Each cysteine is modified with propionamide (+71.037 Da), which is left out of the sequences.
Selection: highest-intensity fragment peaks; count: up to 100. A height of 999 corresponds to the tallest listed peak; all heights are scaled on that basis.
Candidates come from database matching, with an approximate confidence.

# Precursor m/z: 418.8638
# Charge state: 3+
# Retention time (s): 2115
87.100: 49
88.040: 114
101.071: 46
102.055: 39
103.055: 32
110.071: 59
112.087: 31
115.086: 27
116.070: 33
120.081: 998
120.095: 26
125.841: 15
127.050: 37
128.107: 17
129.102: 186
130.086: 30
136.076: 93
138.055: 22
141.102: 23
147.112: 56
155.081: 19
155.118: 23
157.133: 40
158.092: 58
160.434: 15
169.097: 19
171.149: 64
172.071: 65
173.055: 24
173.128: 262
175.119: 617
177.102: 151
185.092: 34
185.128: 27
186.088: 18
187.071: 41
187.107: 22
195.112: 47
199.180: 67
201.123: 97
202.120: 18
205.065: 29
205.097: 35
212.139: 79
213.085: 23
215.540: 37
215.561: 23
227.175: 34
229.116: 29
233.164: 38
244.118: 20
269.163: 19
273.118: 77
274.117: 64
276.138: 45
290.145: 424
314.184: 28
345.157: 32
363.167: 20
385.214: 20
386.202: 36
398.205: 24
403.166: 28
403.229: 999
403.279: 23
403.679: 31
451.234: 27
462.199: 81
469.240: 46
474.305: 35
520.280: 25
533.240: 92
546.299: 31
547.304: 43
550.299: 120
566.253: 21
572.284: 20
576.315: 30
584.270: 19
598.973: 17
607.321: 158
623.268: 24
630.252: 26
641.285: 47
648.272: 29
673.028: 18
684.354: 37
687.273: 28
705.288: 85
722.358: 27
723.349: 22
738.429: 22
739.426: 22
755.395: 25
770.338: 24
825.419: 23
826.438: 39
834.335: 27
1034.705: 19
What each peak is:
175.119,y_1
290.145,y_2
403.229,y_3
202.120,y_3^2+
550.299,y_4
607.321,y_5
722.358,y_6
533.240,b_5
648.272,b_6
705.288,b_7
158.092,y_1-17
273.118,y_2-17
385.214,y_3-18
386.202,y_3-17
630.252,b_6-18
687.273,b_7-18
834.335,b_8-18
173.055,internal-DG
177.102,internal-GF-28
187.071,internal-GE
205.097,internal-GF
88.040,imm. D
102.055,imm. E
112.087,imm. R-17
120.081,imm. F
Hits:
1. KMGESDGFLDR (firm, 99%)
Mods: none
Precursor mass error: -1.2 ppm
Neutral mass: 1253.570 Da
Residues whose order the peaks leave open: K1-S5

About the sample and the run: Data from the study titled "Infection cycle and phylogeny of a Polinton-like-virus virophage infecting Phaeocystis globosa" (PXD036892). Cleaved with trypsin. Fragmentation type: HCD.